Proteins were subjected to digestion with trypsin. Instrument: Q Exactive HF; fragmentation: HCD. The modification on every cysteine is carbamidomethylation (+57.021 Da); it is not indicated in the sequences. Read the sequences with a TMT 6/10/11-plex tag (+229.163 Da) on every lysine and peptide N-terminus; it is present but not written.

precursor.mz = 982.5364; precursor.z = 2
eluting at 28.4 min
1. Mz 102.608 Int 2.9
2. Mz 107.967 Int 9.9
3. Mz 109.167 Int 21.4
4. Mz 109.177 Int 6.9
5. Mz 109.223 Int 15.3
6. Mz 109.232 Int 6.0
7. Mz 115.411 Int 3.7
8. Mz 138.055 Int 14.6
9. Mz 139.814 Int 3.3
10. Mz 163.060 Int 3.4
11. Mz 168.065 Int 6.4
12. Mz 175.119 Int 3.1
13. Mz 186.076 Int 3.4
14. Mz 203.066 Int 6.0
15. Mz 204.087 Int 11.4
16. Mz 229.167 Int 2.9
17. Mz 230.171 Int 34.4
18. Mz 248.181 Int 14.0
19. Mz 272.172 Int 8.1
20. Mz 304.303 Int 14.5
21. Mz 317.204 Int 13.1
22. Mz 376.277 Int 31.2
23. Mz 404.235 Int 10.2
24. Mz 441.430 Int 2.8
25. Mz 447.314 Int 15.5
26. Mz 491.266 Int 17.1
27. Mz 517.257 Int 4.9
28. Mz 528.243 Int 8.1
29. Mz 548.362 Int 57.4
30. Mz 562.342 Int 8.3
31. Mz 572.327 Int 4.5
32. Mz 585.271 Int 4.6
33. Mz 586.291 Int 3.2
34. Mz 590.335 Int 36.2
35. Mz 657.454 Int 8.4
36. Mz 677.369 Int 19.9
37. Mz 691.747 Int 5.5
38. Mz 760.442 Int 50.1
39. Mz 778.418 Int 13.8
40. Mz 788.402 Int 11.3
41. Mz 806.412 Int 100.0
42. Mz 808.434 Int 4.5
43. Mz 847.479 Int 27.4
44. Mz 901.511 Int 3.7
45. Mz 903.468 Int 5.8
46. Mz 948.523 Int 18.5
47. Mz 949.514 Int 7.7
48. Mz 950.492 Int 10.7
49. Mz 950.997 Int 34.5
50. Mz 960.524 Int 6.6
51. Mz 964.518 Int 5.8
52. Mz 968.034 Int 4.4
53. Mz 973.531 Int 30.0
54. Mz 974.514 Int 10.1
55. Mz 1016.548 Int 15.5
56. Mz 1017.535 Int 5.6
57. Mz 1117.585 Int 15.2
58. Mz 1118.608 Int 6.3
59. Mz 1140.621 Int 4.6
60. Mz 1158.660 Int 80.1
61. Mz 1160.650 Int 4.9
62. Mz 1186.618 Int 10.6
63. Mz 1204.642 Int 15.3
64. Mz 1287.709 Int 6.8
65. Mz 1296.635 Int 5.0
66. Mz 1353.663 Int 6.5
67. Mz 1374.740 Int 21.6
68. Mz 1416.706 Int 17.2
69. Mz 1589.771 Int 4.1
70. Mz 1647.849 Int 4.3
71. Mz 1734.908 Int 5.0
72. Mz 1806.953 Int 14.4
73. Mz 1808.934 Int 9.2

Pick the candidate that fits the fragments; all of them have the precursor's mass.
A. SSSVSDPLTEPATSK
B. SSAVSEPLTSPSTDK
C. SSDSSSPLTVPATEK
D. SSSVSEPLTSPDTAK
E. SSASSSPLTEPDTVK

D, namely SSSVSEPLTSPDTAK.

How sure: 99%
Peak identities: 806.412 -> b6, 1158.660 -> y9, 548.362 -> y3, 760.442 -> y5, 590.335 -> b4, 230.171 -> cleaved tag, 376.277 -> y1, 973.531 -> p-H2O^2+, 847.479 -> y6, 1374.740 -> y11, 677.369 -> b5, 948.523 -> y7, 1416.706 -> b12, 491.266 -> b3, 447.314 -> y2, 1016.548 -> b8, 1204.642 -> b10, 1117.585 -> b9, 778.418 -> a6, 317.204 -> b1, 788.402 -> b6-H2O, 1186.618 -> b10-H2O, 404.235 -> b2, 562.342 -> a4, 1287.709 -> y10, 903.468 -> b7, 572.327 -> b4-H2O